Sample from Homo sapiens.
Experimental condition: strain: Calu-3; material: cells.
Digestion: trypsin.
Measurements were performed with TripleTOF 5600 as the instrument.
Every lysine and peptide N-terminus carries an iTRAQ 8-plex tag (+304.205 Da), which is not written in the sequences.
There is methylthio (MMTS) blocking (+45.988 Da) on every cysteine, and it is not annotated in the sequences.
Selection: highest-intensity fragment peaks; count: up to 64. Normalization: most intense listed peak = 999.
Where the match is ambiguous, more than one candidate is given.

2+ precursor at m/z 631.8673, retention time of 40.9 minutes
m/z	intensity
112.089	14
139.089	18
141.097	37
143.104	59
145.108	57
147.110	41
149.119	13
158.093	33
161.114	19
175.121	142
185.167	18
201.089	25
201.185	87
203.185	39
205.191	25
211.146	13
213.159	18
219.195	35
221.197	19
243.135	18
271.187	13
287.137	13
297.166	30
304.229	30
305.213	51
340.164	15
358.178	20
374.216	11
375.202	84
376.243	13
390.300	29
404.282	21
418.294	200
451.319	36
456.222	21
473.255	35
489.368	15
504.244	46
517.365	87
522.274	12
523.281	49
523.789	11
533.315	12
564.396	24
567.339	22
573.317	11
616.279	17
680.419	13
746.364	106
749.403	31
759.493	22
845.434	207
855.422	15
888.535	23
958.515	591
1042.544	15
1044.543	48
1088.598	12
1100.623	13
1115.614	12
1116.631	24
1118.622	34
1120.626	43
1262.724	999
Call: LVIEEAER [good, 95%]
PTMs: only the fixed ones
Monoisotopic mass: 1261.7185 Da
Precursor error: +1.2 ppm
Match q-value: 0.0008
Organism: Homo sapiens
Measured neutral mass: 1261.720 Da
Residues whose order the peaks leave open: I3-E4, A6-E7
Explained peaks: 175.12 -> y1+ +R, 375.20 -> y3+ +AE, 504.24 -> y4+ +E, 746.36 -> y6+ +IE, 845.43 -> y7+ +V, 418.29 -> b1+ +L, 517.37 -> b2+ +V, 759.49 -> b4+ +IE, 888.54 -> b5+ +E, 1088.60 -> b7+ +AE, 158.09 -> y1-NH3+, 287.14 -> y2-NH3+, 358.18 -> y3-NH3+, 390.30 -> a1+, 489.37 -> a2+, 1262.72 -> precursor+, 305.21 -> whole tag